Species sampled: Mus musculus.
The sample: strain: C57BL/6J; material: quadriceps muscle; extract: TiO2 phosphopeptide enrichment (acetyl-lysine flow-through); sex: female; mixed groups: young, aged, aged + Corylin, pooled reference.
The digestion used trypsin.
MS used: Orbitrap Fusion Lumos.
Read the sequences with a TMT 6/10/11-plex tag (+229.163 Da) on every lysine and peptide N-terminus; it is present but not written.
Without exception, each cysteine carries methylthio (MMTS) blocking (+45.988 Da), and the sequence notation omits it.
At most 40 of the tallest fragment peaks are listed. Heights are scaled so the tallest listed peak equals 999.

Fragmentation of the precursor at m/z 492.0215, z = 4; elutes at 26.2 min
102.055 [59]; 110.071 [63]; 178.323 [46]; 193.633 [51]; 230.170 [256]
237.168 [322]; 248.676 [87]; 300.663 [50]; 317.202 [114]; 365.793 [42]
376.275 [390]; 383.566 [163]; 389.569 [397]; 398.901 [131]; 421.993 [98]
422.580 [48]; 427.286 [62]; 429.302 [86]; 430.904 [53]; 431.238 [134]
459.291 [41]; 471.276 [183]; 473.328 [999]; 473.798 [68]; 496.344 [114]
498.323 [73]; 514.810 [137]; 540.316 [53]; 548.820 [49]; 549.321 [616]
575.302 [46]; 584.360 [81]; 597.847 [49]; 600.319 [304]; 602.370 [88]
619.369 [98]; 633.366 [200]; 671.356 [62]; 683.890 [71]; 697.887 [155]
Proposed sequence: SPGEAKS[+79.9663]PAEPK (0.99)
PTMs: phosphorylation on S7; Elemental formula: C75[13C]12H145N17[15N]3O28P; Matched intensity: 67%; Backbone bonds with an ion: 8 of 11; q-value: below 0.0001; Protein: Neurofilament heavy polypeptide (Nefh, P19246); Organism: Mus musculus
Fragment ions: 102.055 imm(E), 230.170 intact tag, 237.168 y2++, 317.202 b1, 376.275 y1, 429.302 AK internal, 471.276 b3, 473.328 y2, 514.810 b6++, 549.321 b7-H3PO4++, 584.360 y3-H2O, 597.847 b8-H3PO4++, 600.319 b4, 602.370 y3, 633.366 b9-H3PO4++, 671.356 b5, 697.887 b10-H3PO4++